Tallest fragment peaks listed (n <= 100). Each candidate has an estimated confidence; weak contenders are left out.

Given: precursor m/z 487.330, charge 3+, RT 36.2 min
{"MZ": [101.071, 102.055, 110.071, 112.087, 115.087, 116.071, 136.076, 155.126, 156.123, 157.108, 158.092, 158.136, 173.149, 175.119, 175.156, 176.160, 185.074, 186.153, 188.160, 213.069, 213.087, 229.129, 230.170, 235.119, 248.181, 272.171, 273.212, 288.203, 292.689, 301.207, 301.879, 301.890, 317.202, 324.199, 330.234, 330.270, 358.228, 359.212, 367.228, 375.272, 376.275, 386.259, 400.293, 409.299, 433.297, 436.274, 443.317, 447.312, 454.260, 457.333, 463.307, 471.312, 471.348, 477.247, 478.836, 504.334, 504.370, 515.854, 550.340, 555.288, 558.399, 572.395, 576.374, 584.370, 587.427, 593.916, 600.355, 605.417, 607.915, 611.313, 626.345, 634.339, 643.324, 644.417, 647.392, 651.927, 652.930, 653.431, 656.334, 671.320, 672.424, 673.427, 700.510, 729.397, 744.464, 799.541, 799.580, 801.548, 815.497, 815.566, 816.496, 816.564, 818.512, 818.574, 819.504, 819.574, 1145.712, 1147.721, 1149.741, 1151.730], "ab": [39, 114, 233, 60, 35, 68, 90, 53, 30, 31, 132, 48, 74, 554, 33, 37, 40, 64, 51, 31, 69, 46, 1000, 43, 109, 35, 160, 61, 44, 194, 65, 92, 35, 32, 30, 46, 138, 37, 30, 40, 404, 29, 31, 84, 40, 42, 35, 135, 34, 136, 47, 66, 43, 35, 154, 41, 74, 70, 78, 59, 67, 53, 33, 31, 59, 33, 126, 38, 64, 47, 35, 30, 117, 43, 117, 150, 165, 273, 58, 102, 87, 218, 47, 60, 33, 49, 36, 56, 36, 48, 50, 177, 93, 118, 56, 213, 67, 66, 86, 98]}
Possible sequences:
- K[TMT6plex]IK[TMT6plex]TTLAAR - 0.40
- [TMT6plex]-KIK[TMT6plex]TTLAAR - 0.30
Assigned peaks (first sequence):
112.087,imm R-NH3
157.108,y1-H2O+
158.092,y1-NH3+
175.119,y1+
229.129,y2-NH3+
230.170,tag ion
330.270,a1+
471.348,b2+
515.854,b5++
572.395,b6++
607.915,b7++

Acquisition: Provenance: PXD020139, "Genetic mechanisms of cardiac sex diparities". The sample is from Mus musculus. The proteins were cleaved with trypsin. Mass spectrometer: Q Exactive HF. Fragmentation method: HCD.